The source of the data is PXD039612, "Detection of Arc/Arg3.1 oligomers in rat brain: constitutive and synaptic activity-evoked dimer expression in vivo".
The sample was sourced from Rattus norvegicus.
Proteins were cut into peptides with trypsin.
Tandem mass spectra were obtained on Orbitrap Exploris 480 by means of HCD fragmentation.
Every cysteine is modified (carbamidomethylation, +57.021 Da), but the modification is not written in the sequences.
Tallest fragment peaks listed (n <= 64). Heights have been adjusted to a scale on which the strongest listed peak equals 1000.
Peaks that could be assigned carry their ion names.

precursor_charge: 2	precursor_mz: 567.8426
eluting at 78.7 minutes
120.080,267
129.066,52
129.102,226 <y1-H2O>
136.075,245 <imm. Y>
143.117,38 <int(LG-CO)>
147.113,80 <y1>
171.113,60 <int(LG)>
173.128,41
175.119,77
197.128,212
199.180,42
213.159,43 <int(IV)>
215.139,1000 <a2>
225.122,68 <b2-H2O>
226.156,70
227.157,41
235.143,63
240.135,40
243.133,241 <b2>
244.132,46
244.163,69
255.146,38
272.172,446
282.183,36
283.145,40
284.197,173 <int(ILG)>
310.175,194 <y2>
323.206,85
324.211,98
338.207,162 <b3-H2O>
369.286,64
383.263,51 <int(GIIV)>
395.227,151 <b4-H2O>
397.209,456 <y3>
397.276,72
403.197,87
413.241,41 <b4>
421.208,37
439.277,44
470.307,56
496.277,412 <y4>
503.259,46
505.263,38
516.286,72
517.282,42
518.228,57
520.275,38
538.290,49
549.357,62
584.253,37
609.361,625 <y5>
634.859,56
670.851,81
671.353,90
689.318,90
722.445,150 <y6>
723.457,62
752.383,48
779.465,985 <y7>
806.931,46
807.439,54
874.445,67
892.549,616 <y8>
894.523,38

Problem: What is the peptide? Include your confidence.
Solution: EILGIIVSYK, probability 0.85 / ELLGILVSYK, probability 0.10
These differ only by I and L, which have the same mass.

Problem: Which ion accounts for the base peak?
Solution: You are looking at a2 at m/z 215.139, which corresponds to the first 2 residues (EI), charge 1+, minus CO.